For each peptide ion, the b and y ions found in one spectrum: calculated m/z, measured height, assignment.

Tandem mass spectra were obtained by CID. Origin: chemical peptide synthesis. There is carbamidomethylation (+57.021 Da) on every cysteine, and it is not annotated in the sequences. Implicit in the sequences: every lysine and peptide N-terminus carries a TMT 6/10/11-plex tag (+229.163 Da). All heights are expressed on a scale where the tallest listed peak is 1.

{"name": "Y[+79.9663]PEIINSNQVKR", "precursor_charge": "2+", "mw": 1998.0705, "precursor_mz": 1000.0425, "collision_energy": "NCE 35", "peaks": [[473.200,0.190,"b1"],[532.377,0.030,"y2"],[570.253,0.020,"b2"],[631.445,0.040,"y3"],[699.295,0.100,"b3"],[759.504,0.040,"y4"],[763.946,0.180,"y11^2+"],[812.379,0.080,"b4"],[873.547,0.180,"y5"],[912.987,0.100,"b11^2+"],[925.463,0.100,"b5"],[960.579,1.000,"y6"],[1039.506,0.080,"b6"],[1074.622,0.120,"y7"],[1126.538,0.010,"b7"],[1187.706,0.100,"y8"],[1240.581,0.030,"b8"],[1300.790,0.100,"y9"],[1368.640,0.030,"b9"],[1467.708,0.040,"b10"],[1526.885,0.260,"y11"],[1824.966,0.070,"b11"]]}

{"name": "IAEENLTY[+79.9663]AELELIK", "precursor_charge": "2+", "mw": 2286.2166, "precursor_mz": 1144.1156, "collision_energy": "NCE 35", "peaks": [[343.254,0.220,"b1"],[376.276,0.900,"y1"],[414.291,0.200,"b2"],[489.360,0.330,"y2"],[522.829,0.150,"y7^2+"],[543.334,0.400,"b3"],[602.444,0.530,"y3"],[644.344,0.070,"y8^2+"],[672.377,0.370,"b4"],[694.867,0.060,"y9^2+"],[731.486,0.190,"y4"],[751.409,0.060,"y10^2+"],[786.419,0.600,"b5"],[808.431,0.160,"y11^2+"],[844.570,0.440,"y5"],[872.952,0.290,"y12^2+"],[899.504,0.750,"b6"],[937.474,0.620,"y13^2+"],[973.613,0.500,"y6"],[1000.551,0.710,"b7"],[1044.650,1.000,"y7"],[1243.581,0.260,"b8"],[1287.680,0.360,"y8"],[1314.618,0.290,"b9"],[1388.728,0.320,"y9"],[1443.661,0.500,"b10"],[1501.812,0.240,"y10"],[1556.745,0.250,"b11"],[1615.855,0.330,"y11"],[1685.787,0.430,"b12"],[1744.897,0.100,"y12"],[1798.871,0.220,"b13"],[1873.940,0.050,"y13"],[1911.955,0.370,"b14"],[1944.977,0.200,"y14"]]}

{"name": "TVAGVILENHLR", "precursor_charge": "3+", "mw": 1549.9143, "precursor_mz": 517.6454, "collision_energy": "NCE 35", "peaks": [[175.119,0.050,"y1"],[213.135,0.020,"y3^2+"],[270.156,0.060,"y4^2+"],[288.203,0.120,"y2"],[334.677,0.050,"y5^2+"],[391.219,0.430,"y6^2+"],[425.262,0.130,"y3"],[430.286,0.020,"b2"],[447.761,0.440,"y7^2+"],[497.296,0.030,"y8^2+"],[501.323,0.050,"b3"],[539.305,0.370,"y4"],[558.345,0.340,"b4"],[610.859,0.020,"y11^2+"],[632.367,0.130,"b10^2+"],[657.413,1.000,"b5"],[668.347,0.640,"y5"],[688.909,0.220,"b11^2+"],[770.497,0.530,"b6"],[781.432,0.520,"y6"],[883.581,0.050,"b7"],[894.516,0.100,"y7"],[1012.624,0.040,"b8"],[1126.667,0.020,"b9"]]}

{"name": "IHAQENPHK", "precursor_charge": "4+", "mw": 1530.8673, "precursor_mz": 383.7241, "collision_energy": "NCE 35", "peaks": [[240.660,0.140,"b2^2+"],[242.148,0.010,"y4^3+"],[257.171,0.060,"y2^2+"],[276.179,0.030,"b3^2+"],[285.163,0.010,"y5^3+"],[305.697,1.000,"y3^2+"],[327.849,0.020,"y6^3+"],[340.208,0.090,"b4^2+"],[343.254,0.080,"b1"],[351.528,0.130,"y7^3+"],[362.719,0.090,"y4^2+"],[376.276,0.370,"y1"],[397.214,0.020,"y8^3+"],[404.729,0.030,"b5^2+"],[427.240,0.080,"y5^2+"],[461.751,0.200,"b6^2+"],[480.313,0.140,"b2"],[491.269,0.060,"y6^2+"],[510.277,0.100,"b7^2+"],[513.335,0.030,"y2"],[526.788,0.230,"y7^2+"],[551.350,0.020,"b3"],[610.387,0.030,"y3"]]}

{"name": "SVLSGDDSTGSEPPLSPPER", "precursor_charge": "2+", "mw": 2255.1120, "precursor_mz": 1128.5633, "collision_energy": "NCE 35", "peaks": [[317.202,0.010,"b1"],[416.271,0.080,"b2"],[498.267,0.180,"y4"],[529.355,0.090,"b3"],[585.299,0.060,"y5"],[616.387,0.050,"b4"],[673.408,0.020,"b5"],[788.435,0.260,"b6"],[795.436,0.040,"y7"],[892.489,1.000,"y8"],[903.462,0.410,"b7"],[990.494,0.040,"b8"],[1021.531,0.050,"y9"],[1091.542,0.050,"b9"],[1108.563,0.030,"y10"],[1148.563,0.020,"b10"],[1165.585,0.050,"y11"],[1235.595,0.060,"b11"],[1266.632,0.030,"y12"],[1353.664,0.340,"y13"],[1364.638,0.500,"b12"],[1461.691,0.030,"b13"],[1468.691,0.180,"y14"],[1583.718,0.010,"y15"],[1640.740,0.050,"y16"],[1671.828,0.040,"b15"],[1727.772,0.070,"y17"],[1758.859,0.080,"b16"],[1840.856,0.060,"y18"],[1939.924,0.020,"y19"]]}